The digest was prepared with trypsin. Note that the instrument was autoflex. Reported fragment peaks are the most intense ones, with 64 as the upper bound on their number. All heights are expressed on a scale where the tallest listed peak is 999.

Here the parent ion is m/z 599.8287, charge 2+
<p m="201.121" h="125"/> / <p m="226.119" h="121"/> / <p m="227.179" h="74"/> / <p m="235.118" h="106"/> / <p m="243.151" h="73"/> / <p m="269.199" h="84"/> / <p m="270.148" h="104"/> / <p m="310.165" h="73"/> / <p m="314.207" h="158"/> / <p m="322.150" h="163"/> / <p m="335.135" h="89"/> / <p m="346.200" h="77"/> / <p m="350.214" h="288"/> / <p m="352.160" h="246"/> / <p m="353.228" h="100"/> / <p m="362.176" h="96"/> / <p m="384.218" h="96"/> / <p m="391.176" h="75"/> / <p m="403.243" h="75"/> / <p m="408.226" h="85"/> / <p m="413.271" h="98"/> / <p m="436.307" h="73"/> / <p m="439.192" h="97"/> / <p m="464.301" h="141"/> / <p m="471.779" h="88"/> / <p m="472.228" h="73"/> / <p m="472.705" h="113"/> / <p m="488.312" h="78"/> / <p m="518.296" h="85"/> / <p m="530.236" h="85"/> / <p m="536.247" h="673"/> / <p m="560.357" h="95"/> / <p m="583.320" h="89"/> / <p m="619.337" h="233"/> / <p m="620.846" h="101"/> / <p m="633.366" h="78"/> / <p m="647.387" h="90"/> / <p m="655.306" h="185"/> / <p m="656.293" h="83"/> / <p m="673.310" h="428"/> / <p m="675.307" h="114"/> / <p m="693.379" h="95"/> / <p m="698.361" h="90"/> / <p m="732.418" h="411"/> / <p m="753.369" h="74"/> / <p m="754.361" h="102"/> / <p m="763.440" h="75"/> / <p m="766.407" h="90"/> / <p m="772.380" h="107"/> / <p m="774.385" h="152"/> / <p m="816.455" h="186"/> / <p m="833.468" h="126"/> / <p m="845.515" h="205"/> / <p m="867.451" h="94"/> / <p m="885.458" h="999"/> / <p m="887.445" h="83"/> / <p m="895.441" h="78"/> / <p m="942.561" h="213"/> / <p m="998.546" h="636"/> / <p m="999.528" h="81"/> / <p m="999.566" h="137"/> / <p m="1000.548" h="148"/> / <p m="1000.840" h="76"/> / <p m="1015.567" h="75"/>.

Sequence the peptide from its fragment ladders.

The precursor, m/z 599.8287 with charge state 2+, has neutral mass 1197.643 Da.

y series, C-terminal residue first, counted from water plus a proton (19.018):
y2 352.160: +333.142 = a gap consistent with F + W
y3 439.192: +87.032 = S
y4 536.247: +97.055 = P
y5 673.310: +137.063 = H
y6 772.380: +99.070 = V
y7 885.458: +113.078 = L/I
y8 998.546: +113.088 = L/I
Final y -> MH+: 200.10 = a gap consistent with L/I + S, or T + V

Here is the b series, read from the N-terminus and starting from a proton (1.007):
b2 201.121: +200.114 = a gap consistent with L/I + S, or T + V
b3 314.207: +113.086 = L/I

Partial sequence: (200.114 Da)LLVHPS(333.142 Da). Each L may be isoleucine.

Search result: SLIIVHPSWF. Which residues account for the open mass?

200.114 = SL (calculated 200.116)
333.142 = WF (calculated 333.148)
Its calculated mass is 1197.655 Da, and the precursor gives 1197.643.

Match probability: 99%
Fragment assignments: b(2) = 201.121, int(HP) = 235.118, b(3) = 314.207, int(HPS) = 322.150, int(IVH) = 350.214, y(2) = 352.160, y(3) = 439.192, y(4) = 536.247, y(5)-H2O = 655.306, y(5) = 673.310, y(6)-H2O = 754.361, y(6) = 772.380, y(7)-H2O = 867.451, y(7) = 885.458, y(8) = 998.546, b(9)-H2O = 1015.567